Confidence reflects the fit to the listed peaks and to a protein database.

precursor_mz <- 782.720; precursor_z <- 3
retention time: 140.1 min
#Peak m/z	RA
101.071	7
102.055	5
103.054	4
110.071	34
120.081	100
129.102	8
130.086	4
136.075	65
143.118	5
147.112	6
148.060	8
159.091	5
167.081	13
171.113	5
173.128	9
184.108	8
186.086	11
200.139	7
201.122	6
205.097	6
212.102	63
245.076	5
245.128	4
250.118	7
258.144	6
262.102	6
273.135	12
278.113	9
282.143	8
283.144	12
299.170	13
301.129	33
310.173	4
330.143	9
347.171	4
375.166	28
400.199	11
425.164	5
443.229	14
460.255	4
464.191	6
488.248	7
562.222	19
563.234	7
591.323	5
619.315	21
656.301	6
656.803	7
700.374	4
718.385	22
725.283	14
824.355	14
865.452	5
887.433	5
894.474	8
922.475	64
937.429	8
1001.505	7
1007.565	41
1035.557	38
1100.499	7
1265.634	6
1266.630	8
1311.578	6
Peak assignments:
- y1 +E, 148.060
- y2 +N, 262.102
- y3 +Y, 425.164
- y4 +H, 562.222
- y5 +Y, 725.283
- y6 +V, 824.355
- y7 +L, 937.429
- y8 +Y, 1100.499
- y10^2 +PN, 656.301
- b5, 619.315
- b6 +V, 718.385
- b7 +F, 865.452
- b8 +G, 922.475
- b9 +L, 1035.557
- y2-NH3, 245.076
- b6-H2O, 700.374
- a5, 591.323
- a8, 894.474
- a9, 1007.565
- internal-LG-CO, 143.118
- internal-LG, 171.113
- internal-PN-CO, 184.108
- internal-FG, 205.097
- internal-PN, 212.102
- internal-NY-CO, 250.118
- internal-YH-CO, 273.135
- internal-NY, 278.113
- internal-YH, 301.129
- internal-PNY, 375.166
- internal-VYH, 400.199
- internal-YHY, 464.191
- internal-LPNY, 488.248
- Imm-E, 102.055
- Imm-H, 110.071
- Imm-F, 120.081
- Imm-Y, 136.075
- y10^2 13C, 656.803
Likeliest peptide: RLGYEVFGLPNYLVYHYNE (99%)
PTMs: none | Elemental formula: C112H156N26O30 | Share of listed intensity explained: 78% | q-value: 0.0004 | Order taken from the database: R1-E5, P10-N11

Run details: This one is from Saccharomycopsis capsularis. The sample: strain: CBS 5064; material: cells; treatment: sporulation conditions; medium: YM agar; time: 24 days at 25 °C. For digestion, trypsin was used. Measured on Q Exactive (HCD).